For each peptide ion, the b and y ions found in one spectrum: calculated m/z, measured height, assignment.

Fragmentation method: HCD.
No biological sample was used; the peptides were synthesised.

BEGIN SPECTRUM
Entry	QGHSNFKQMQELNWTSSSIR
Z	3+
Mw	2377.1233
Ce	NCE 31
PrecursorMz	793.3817
175.119 15 = y1, 186.087 4 = b2
288.203 3 = y2, 323.146 12 = b3
375.235 4 = y3, 400.196 3 = b7^2
418.717 2 = y7^2, 462.267 13 = y4
464.225 3 = b8^2, 524.221 2 = b5
529.745 8 = b9^2, 549.299 47 = y5
650.347 94 = y6, 658.296 10 = b11^2
671.290 16 = b6, 726.351 8 = y12^2
799.385 4 = b7, 836.426 79 = y7
950.469 100 = y8, 1028.500 12 = y17^2
1063.553 41 = y9, 1192.596 27 = y10
1320.654 11 = y11, 1451.695 4 = y12
END SPECTRUM

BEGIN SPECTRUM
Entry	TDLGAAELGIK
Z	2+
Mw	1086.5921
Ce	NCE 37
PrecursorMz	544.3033
147.113 93 = y1, 217.082 100 = b2
260.197 41 = y2, 317.218 37 = y3
430.302 40 = y4, 559.345 14 = y5
630.382 31 = y6, 701.419 28 = y7
758.441 88 = y8, 871.525 24 = y9
END SPECTRUM

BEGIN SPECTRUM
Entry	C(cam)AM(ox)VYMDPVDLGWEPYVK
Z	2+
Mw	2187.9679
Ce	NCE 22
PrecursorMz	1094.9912
147.113 8 = y1, 232.075 8 = b2
246.181 4 = y2, 379.110 59 = b3
409.245 3 = y3, 478.179 67 = b4
506.297 78 = y4, 635.340 24 = y5
641.242 48 = b5, 772.283 38 = b6
821.419 9 = y6, 878.441 42 = y7
887.310 61 = b7, 979.457 13 = y16^2
991.525 13 = y8, 1083.431 10 = b9
1106.552 20 = y9, 1198.458 4 = b10
1302.673 100 = y11, 1311.542 18 = b11
1417.700 57 = y12, 1548.740 49 = y13
1554.643 8 = b13, 1683.685 17 = b14
1711.804 45 = y14, 1810.872 12 = y15
END SPECTRUM